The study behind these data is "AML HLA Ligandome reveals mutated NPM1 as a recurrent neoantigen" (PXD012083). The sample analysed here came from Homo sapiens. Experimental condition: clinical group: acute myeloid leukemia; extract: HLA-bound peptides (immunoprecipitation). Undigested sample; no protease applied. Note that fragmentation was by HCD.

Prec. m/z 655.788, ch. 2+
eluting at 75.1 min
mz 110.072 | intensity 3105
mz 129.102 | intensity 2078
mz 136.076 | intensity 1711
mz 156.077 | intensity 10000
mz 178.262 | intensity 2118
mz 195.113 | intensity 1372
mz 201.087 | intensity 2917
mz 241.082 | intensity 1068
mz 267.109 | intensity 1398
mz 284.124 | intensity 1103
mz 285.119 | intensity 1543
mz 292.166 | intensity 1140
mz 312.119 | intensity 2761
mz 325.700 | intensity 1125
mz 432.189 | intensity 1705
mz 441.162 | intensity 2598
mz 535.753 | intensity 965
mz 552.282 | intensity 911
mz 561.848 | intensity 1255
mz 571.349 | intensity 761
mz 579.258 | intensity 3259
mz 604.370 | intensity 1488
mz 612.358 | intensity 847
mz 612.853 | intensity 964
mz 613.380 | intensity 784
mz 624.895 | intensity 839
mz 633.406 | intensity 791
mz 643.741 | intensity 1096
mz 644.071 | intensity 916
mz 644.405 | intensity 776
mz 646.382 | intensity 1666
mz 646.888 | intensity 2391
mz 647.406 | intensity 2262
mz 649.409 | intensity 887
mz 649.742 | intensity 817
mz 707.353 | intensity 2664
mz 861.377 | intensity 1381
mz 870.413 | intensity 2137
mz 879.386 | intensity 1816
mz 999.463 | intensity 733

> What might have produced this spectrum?
[-17.0265]-QEAEYKFFEH
Match confidence: firm, 99%

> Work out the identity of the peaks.
110.072 imm. H, 136.076 imm. Y, 156.077 y1, 201.087 int. EA, 241.082 b2, 267.109 y2-H2O, 284.124 a3, 285.119 y2, 292.166 int. YK, 312.119 b3, 432.189 y3, 441.162 b4, 535.753 y8++, 552.282 int. KFFE, 579.258 y4, 707.353 y5, 861.377 b7-H2O, 870.413 y6, 879.386 b7, 999.463 y7

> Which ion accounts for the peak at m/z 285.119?
What appears at m/z 285.119 is y2, namely the last 2 residues (EH), charge 1+.

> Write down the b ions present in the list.
b2, b3, b4 and b7.